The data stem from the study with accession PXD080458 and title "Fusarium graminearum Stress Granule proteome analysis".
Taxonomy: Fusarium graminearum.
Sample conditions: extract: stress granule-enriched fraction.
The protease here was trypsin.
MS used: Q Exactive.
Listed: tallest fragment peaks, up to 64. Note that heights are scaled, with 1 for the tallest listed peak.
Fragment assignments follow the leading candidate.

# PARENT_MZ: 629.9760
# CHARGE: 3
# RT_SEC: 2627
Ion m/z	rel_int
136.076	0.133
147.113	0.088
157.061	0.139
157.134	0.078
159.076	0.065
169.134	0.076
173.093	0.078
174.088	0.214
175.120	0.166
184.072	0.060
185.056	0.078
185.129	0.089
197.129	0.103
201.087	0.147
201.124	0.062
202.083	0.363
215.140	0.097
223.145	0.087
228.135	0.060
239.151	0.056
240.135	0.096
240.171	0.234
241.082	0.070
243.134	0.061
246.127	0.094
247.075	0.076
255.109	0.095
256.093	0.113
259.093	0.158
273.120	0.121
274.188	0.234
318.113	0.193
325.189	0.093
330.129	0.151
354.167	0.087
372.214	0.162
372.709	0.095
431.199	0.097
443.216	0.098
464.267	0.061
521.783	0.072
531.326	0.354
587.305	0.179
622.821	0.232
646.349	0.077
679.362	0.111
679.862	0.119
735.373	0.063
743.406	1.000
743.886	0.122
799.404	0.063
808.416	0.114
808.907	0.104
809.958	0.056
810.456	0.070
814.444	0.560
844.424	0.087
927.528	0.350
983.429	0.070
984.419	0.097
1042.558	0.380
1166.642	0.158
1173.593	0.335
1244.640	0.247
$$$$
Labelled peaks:
m/z 743.406: y_6
m/z 814.444: y_7
m/z 1042.558: y_9
m/z 202.083: b_2
m/z 531.326: y_4
m/z 927.528: y_8
m/z 1173.593: y_10
m/z 1244.640: y_11
m/z 274.188: y_2
m/z 622.821: y_11++
m/z 174.088: a_2
m/z 318.113: int. AMD
m/z 587.305: y_10++
m/z 175.120: y_1
m/z 259.093: int. EE
m/z 330.129: int. AEE
m/z 201.087: int. AE
m/z 743.886: y_13++
m/z 273.120: b_3
m/z 679.862: y_12++ iso1
m/z 808.416: y_14++
m/z 256.093: b_3-NH3
m/z 679.362: y_12++
m/z 443.216: int. AEEL
m/z 431.199: int. LAMD
m/z 215.140: int. EL-CO
m/z 255.109: b_3-H2O
m/z 185.129: int. LA
m/z 157.134: int. LA-CO
m/z 185.056: b_2-NH3
m/z 173.093: int. AE-CO
m/z 646.349: y_5
m/z 247.075: int. MD
m/z 521.783: y_9++
m/z 241.082: int. EE-H2O
m/z 159.076: int. SA
m/z 799.404: y_14-H2O++
m/z 735.373: y_13-NH3++
m/z 464.267: y_8++
m/z 243.134: int. EL
m/z 184.072: b_2-H2O
Likeliest peptide: NSAEELAMDLAPDKEVR
Assignment confidence: 0.99
Modifications: none
Chemical formula: C78H130N22O30S
Intensity explained: 76%
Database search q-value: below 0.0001
From protein: Uncharacterized protein (FUG_LOCUS580614, A0A2H3FU75)
Position in protein: 203-219
Organism: Gibberella zeae
Measured neutral mass: 1886.906 Da